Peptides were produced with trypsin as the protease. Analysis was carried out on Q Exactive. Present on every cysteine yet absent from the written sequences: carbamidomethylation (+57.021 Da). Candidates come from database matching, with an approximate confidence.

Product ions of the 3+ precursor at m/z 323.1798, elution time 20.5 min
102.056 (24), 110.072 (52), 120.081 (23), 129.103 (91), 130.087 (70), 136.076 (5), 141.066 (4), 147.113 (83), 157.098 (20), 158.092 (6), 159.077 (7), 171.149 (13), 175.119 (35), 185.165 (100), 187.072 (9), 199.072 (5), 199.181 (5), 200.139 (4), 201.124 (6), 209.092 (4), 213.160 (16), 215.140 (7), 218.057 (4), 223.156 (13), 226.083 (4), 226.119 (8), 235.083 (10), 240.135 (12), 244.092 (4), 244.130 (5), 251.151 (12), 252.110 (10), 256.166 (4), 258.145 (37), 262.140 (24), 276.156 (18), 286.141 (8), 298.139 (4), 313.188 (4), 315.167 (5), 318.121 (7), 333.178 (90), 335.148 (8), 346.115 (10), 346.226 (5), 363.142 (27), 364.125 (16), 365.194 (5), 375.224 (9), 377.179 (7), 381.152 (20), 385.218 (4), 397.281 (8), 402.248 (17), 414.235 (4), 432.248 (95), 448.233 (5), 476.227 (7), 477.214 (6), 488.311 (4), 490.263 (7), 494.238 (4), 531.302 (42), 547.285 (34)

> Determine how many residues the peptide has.
8 residues long.

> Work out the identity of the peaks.
147.113 y1 +K; 262.140 y2 +D; 375.224 y3 +I; 488.311 y4 +L; 313.188 y5++ +H; 129.103 y1-H2O; 130.087 y1-NH3; 244.130 y2-H2O; 201.124 a2; 315.167 a3; 363.142 int ENH-H2O; 365.194 int NHL; 381.152 int ENH; 494.238 int ENHL; 102.056 immonium E; 110.072 immonium H

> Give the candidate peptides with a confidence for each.
VENHLIDK
Chance of being right: 99%

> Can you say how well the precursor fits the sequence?
The m/z should be 323.1784 in theory, so the error is +4.3 ppm.

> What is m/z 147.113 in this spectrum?
Peak at m/z 147.113, assigned y1: the last residue (K), charge 1+.

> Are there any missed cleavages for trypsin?
None were missed.